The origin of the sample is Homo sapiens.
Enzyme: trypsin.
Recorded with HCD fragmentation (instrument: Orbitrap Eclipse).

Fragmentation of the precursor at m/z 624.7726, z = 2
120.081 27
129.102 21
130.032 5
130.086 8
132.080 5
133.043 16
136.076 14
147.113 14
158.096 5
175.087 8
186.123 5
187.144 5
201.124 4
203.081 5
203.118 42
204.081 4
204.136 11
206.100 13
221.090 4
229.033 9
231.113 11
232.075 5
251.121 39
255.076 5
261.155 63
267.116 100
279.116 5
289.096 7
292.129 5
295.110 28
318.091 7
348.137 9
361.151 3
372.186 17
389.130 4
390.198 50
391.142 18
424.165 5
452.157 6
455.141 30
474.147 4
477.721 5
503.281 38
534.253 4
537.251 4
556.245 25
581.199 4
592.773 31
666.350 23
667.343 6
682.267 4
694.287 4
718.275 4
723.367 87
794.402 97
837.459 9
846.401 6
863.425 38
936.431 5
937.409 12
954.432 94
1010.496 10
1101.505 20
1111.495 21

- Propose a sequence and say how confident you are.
  M[+15.9949]FC[+57.0215]AGYLEGGK
Confidence: confident, 99%

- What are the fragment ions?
  y1	147.113
y2	204.136
y3	261.155
y4	390.198
y5	503.281
y6	666.350
y7	723.367
y8	794.402
y9	954.432
y9 2+	477.721
y10	1101.505
b2	295.110
b3	455.141
y1-H2O	129.102
y1-NH3	130.086
y2-H2O	186.123
y4-H2O	372.186
y9-H2O	936.431
y9-NH3	937.409
b2-CH4SO	231.113
b3-CH4SO	391.142
b6-CH4SO	682.267
a2	267.116
p-CH4SO 2+	592.773
internal C[+57.0215]A-CO	204.081
internal GY	221.090
internal C[+57.0215]A	232.075
internal C[+57.0215]AG	289.096
internal AGY	292.129
internal C[+57.0215]AGY	452.157
immonium F	120.081
immonium C(cam)	133.043
immonium Y	136.076

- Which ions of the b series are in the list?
  b2 and b3.

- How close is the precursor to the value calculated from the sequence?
  By calculation the m/z is 624.7730, which means an error of -0.7 ppm.

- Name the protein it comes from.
  Serine protease 1 (PRSS1, P00760, Bos taurus), residues 183 to 193.